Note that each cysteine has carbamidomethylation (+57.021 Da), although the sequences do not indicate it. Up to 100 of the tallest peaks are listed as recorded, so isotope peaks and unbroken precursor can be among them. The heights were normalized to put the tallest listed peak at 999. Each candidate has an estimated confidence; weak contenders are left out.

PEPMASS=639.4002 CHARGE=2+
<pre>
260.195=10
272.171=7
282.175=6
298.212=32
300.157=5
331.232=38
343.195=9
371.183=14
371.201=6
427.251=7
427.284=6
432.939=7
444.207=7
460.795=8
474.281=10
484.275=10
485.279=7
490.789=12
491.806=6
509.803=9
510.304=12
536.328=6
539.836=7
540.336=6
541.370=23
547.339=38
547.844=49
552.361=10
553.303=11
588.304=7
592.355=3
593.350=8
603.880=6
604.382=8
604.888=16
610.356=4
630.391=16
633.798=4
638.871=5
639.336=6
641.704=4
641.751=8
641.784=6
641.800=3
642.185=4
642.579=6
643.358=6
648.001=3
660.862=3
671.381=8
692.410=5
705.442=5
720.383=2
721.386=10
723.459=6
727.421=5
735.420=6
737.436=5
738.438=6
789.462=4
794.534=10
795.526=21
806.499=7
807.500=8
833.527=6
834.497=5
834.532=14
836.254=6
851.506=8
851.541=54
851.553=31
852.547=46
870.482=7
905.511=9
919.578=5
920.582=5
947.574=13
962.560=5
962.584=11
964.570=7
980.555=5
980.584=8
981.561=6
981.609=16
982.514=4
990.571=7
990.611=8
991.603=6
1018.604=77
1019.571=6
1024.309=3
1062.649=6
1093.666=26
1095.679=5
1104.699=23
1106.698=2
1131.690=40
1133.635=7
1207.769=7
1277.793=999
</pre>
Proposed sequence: ALLEGPRPIALK (prob. 99%)
Elemental formula: C59H104N16O15
Calculated mass: 1276.7867 Da
Precursor error: -0.7 ppm
Matched intensity: 75%
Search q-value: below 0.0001
Order not shown by the fragments: P6-R7, P8-I9
Peak identities:
y2 260.195
b3 298.212
int LEG 300.157
y3 331.232
b4 427.251
y4-NH3 427.284
b9++ 474.281
b5 484.275
y9++ 490.789
b10++ 509.803
y5 541.370
y10++ 547.339
y10++ isotope 547.844
y11++ 603.880
y11++ isotope 604.382
precursor-H2O++ 630.391
b7 737.436
y7 794.534
y8 851.541
y8 isotope 852.547
b9 947.574
y9-H2O 962.584
y9 980.584
a10 990.611
b10 1018.604
y10 1093.666
b11 1131.690
precursor 1277.793

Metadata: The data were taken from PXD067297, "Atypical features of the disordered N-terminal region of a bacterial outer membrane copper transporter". Organism: Caulobacter vibrioides NA1000. The enzyme used for digestion was trypsin. Measured on timsTOF Pro.